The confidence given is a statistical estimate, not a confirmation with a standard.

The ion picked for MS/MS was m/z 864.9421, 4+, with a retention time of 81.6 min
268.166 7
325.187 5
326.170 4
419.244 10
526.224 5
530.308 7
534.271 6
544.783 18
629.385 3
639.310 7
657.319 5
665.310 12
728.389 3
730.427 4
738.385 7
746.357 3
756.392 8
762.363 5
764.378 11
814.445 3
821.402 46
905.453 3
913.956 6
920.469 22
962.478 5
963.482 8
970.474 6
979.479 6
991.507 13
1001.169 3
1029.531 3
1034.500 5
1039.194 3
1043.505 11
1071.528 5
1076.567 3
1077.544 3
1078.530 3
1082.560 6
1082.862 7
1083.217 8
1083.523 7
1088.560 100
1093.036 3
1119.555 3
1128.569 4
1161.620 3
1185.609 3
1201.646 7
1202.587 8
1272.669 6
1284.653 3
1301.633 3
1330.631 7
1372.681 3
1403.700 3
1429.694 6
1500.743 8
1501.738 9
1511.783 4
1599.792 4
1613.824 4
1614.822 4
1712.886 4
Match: GGSN[Deamidated]GGLLVGATMTQRPDLMQVALPAVGVMDMLR 80%
Neutral mass: 3455.739 Da
Peaks accounted for:
268.166 7 internal-PAV
325.187 5 internal-PAVG
326.170 4 internal-PDL
419.244 10 y3+
526.224 5 b7-H2O+
530.308 7 ?
534.271 6 y4+
544.783 18 y10++
629.385 3 ?
639.310 7 b8-H2O+
657.319 5 b8+
665.310 12 y5+
728.389 3 a9+
730.427 4 ?
738.385 7 b9-H2O+
746.357 3 ?
756.392 8 b9+
762.363 5 ?
764.378 11 y6+
814.445 3 ?
821.402 46 y7+
905.453 3 b19-NH3++
913.956 6 b19++
920.469 22 y8+
962.478 5 ?
963.482 8 ?
970.474 6 b20-H2O++
979.479 6 b20++
991.507 13 y9+
1001.169 3 ?
1029.531 3 ?
1034.500 5 b21-H2O++
1039.194 3 ?
1043.505 11 b21++
1071.528 5 y10-NH3+
1076.567 3 ?
1077.544 3 ?
1078.530 3 ?
1082.560 6 ?
1082.862 7 ?
1083.217 8 ?
1083.523 7 ?
1088.560 100 y10+
1093.036 3 b22++
1119.555 3 b23-H2O++
1128.569 4 b23++
1161.620 3 ?
1185.609 3 ?
1201.646 7 y11+
1202.587 8 ?
1272.669 6 y12+
1284.653 3 ?
1301.633 3 ?
1330.631 7 ?
1372.681 3 ?
1403.700 3 ?
1429.694 6 ?
1500.743 8 ?
1501.738 9 b16+
1511.783 4 ?
1599.792 4 ?
1613.824 4 y15-NH3+
1614.822 4 y15-NH3+ isotope
1712.886 4 ?

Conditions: The sample analysed here came from Maribacter sp. MAR_2009_72. Experimental condition: strain: MAR_2009_72 (DSM 29384); material: cells; medium: HaHa_100V with 0.3 g/L casamino acids; treatment: galactose; dose: 2 g/L; time: harvest at OD600 0.25. Protein digestion was performed with trypsin. Which instrument and fragmentation? Q Exactive HF and HCD.